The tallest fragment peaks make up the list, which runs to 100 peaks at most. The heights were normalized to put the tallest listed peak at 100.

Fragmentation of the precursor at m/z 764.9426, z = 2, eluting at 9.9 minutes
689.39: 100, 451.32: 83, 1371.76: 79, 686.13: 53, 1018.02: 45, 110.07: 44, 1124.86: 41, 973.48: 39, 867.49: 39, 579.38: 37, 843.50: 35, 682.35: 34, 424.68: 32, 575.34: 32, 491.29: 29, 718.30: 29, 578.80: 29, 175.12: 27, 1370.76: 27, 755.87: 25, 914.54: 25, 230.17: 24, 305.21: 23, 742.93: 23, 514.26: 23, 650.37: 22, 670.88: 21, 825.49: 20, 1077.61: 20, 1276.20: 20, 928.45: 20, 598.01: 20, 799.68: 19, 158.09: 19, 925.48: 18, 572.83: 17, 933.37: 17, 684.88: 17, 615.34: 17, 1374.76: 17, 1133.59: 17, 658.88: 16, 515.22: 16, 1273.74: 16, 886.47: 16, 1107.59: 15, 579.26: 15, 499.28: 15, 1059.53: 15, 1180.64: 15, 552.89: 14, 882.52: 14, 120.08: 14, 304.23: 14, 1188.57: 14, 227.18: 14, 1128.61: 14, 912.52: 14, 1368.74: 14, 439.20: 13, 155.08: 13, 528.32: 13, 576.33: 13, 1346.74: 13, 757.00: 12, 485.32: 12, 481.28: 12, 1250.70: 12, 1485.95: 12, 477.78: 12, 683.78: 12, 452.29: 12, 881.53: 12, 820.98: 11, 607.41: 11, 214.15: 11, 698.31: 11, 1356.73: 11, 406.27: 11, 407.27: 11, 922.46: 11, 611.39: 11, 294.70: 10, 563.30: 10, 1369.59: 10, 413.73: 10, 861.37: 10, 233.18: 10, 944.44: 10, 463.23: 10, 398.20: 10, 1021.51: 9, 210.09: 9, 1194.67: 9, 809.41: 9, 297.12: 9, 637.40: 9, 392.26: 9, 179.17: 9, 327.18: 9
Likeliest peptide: [+304.2071]-FYAGTGNLLLR
Confidence: 0.70
Could also be: none in contention
Observed mass: 1527.871 Da
Explained peaks: y1 175.12, y8 843.50, y9 914.54, y10 1077.61, b1 452.29, b2 615.34, b8 1128.61, y1-NH3 158.09, y5-NH3 611.39, y8-H2O 825.49, imm F 120.08, tag ion 305.21

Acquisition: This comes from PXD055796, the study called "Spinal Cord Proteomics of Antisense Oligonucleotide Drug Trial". Organism of origin: Homo sapiens. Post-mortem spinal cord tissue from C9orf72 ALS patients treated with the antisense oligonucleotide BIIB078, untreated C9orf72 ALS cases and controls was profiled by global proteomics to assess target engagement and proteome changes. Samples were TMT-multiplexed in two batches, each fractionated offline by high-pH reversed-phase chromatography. Conditions of this sample: run type: fraction series; material: spinal cord tissue; extract: high-pH reversed-phase peptide fraction; fraction: 25. The protein sample was treated with trypsin for digestion. Mass spectrometer Orbitrap Astral, fragmentation HCD.